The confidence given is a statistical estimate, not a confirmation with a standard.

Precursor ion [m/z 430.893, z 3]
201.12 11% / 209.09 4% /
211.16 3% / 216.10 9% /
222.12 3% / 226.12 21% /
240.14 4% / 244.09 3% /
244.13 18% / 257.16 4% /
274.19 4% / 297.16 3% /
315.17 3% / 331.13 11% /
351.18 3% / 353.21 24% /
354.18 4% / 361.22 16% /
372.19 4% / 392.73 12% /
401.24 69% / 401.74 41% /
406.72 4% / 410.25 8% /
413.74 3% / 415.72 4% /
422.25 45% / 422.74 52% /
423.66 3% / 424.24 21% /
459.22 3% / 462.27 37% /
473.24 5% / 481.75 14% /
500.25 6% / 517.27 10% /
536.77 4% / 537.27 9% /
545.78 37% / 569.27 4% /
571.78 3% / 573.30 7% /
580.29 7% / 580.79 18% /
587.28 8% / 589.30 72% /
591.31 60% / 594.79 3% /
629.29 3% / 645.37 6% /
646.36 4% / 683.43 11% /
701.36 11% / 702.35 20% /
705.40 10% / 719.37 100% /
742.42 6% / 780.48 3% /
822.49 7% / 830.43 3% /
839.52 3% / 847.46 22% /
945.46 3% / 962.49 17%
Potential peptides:
* LSGADKQETSVR | 99%
PTMs: none; Elemental formula: C52H91N17O21; Theoretical neutral mass: 1289.6575 Da; Explained intensity: 58%; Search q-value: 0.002; Taxon: Galleria mellonella; Measured neutral mass: 1289.657 Da; Peptide ends: one end was not made by the enzyme; Residues the ladder does not order: V11-R12
Ion assignments:
  201.12 b(2)
  216.10 int SGA
  240.14 b(3)-H2O
  244.09 int GAD
  244.13 int DK
  257.16 y(2)-NH3
  274.19 y(2)
  315.17 int ADK
  331.13 int SGAD
  351.18 y(6)-H2O++
  361.22 y(3)
  372.19 int DKQ
  415.72 y(7)-NH3++
  424.24 y(7)++
  462.27 y(4)
  473.24 y(8)-NH3++
  481.75 y(8)++
  517.27 y(9)++
  536.77 y(10)-H2O++
  537.27 y(10)-NH3++
  545.78 y(10)++
  573.30 y(5)-H2O
  580.29 y(11)-H2O++
  589.30 y(11)++
  591.31 y(5)
  701.36 y(6)-H2O
  702.35 y(6)-NH3
  719.37 y(6)
  830.43 y(7)-NH3
  847.46 y(7)
  945.46 y(8)-NH3
  962.49 y(8)

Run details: Material from Galleria mellonella was analysed. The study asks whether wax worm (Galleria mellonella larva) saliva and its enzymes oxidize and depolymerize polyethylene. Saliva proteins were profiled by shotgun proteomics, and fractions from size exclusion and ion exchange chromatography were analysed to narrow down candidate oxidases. The sample: material: saliva; time: larva; medium: beeswax. The digestion used trypsin. Spectra were acquired on Q Exactive HF.